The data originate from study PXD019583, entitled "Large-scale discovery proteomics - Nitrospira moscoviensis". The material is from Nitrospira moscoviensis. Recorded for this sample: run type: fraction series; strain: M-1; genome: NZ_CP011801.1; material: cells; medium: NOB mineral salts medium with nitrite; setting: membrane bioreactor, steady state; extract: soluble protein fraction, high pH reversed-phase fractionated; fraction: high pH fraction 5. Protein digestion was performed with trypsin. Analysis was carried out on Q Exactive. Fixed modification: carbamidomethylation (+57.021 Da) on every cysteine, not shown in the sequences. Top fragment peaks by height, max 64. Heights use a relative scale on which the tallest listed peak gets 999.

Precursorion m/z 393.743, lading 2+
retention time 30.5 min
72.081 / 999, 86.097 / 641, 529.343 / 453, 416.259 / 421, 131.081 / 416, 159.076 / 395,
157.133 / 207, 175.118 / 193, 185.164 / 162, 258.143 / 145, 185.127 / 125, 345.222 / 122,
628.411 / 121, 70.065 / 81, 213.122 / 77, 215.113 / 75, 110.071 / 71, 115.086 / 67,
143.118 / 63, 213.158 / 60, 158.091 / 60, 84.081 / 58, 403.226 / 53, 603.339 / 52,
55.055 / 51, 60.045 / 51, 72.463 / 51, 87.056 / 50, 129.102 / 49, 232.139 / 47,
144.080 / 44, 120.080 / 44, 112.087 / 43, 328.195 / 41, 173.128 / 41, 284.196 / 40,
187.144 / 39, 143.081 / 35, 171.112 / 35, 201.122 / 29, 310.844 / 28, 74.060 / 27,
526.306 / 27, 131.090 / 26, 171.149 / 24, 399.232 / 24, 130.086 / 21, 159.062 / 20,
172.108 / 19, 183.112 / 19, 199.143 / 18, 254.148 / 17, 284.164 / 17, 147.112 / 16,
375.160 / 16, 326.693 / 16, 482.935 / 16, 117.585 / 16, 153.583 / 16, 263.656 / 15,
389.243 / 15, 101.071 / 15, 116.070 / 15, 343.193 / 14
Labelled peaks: a1 (60.045); imm V (72.081); imm L/I (86.097); imm R-NH3 (112.087); a2 (131.081); int(AV-CO) (143.118); int(LA-CO) (157.133); y1-NH3 (158.091); b2 (159.076); int(AV) (171.112); y1 (175.118); int(LA) (185.127); int(VL-CO) (185.164); int(VL) (213.158); y2-NH3 (215.113); y2 (232.139); b3 (258.143); int(AVL) (284.196); y3-NH3 (328.195); y3 (345.222); y4-NH3 (399.232); y4 (416.259); y5 (529.343); y6 (628.411)
Peptide call: SAVLALGR
Estimated probability: 0.99
Runners-up: nothing close
Modifications: none
Molecular formula: C34H63N11O10
Calculated monoisotopic mass: 785.4759 Da
Intensity explained: 79%
Organism: Nitrospira moscoviensis